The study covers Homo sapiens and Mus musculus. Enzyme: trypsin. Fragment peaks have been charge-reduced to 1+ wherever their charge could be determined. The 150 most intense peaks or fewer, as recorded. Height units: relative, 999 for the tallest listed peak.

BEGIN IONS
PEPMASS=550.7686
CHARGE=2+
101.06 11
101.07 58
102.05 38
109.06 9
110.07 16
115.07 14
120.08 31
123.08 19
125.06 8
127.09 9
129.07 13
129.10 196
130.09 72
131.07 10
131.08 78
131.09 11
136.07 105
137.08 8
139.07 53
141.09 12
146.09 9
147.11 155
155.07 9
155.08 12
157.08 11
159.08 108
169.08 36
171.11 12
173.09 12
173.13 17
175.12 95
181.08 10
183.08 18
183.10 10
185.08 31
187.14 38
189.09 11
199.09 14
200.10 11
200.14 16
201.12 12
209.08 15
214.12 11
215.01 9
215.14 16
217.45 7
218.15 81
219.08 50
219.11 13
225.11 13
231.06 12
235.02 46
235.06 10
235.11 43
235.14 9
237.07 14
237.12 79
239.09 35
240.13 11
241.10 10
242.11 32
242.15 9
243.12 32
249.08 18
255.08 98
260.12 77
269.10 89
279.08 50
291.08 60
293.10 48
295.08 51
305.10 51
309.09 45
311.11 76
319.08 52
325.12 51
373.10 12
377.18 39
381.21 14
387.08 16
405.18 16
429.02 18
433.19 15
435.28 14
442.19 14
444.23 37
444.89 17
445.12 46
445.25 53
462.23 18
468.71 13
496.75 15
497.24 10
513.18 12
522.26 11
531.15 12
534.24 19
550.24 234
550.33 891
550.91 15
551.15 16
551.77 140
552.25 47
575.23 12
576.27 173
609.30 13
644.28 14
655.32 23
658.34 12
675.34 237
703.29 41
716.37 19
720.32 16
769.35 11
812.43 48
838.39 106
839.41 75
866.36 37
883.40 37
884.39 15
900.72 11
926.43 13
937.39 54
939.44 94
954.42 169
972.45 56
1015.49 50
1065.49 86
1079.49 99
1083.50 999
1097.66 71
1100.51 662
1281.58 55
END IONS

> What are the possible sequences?
QC[+57.0215]FRQYAK
Match confidence: 95%

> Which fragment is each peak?
101.07: a1; 120.08: Imm-F; 129.10: y1-H2O; 130.09: y1-NH3; 131.09: y1-NH3 13C; 136.07: Imm-Y; 137.08: Imm-Y 13C; 147.11: y1; 200.14: y2-H2O; 201.12: y2-NH3; 218.15: y2; 381.21: y3; 433.19: b6-H2O²⁺; 442.19: b6²⁺; 468.71: b7-H2O²⁺; 575.23: b4-NH3; 703.29: b5-NH3; 720.32: b5; 812.43: y6; 866.36: b6-NH3; 937.39: b7-NH3; 954.42: b7

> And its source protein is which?
Small ribosomal subunit protein uS14 (RPS29, P62273, Homo sapiens), residues 41 to 48.